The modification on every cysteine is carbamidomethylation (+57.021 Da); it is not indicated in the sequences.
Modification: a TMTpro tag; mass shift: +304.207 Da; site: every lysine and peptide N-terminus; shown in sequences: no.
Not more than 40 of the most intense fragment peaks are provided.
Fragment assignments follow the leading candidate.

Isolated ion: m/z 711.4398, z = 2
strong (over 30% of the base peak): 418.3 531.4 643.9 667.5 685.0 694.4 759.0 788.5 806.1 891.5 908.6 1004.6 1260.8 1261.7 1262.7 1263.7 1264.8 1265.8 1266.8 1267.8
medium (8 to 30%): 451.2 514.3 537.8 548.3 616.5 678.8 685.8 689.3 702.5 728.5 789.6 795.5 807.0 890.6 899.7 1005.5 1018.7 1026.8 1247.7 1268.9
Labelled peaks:
m/z 514.3: y4
m/z 728.5: y6
m/z 891.5: y7
m/z 1004.6: y8
m/z 418.3: b1
m/z 531.4: b2
m/z 694.4: b3
m/z 795.5: b4
m/z 908.6: b5
m/z 1247.7: b8
m/z 890.6: b5-18
m/z 702.5: parent-18^2
m/z 1005.5: y8 13C
Matches:
1) LIYTLPLER (prob. 0.99)
Theoretical neutral mass: 1420.8614 Da
Mass error: +2.5 ppm
Explained intensity: 33%
Cleavages seen: 6 of 8
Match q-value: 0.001

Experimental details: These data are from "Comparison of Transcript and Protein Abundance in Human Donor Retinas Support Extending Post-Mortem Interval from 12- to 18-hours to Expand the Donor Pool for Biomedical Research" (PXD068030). The sample is from Homo sapiens. Sample details: material: retina (macular punch inferior to fovea); mixed in multiplex: post-mortem interval 12 h and 18 h, 7 donors; fraction: high pH fraction 30% acetonitrile. Proteolysis: trypsin. The instrument in this experiment was Orbitrap Eclipse; ions were fragmented by CID. Fragment masses are of low resolution, good to about 0.5 m/z.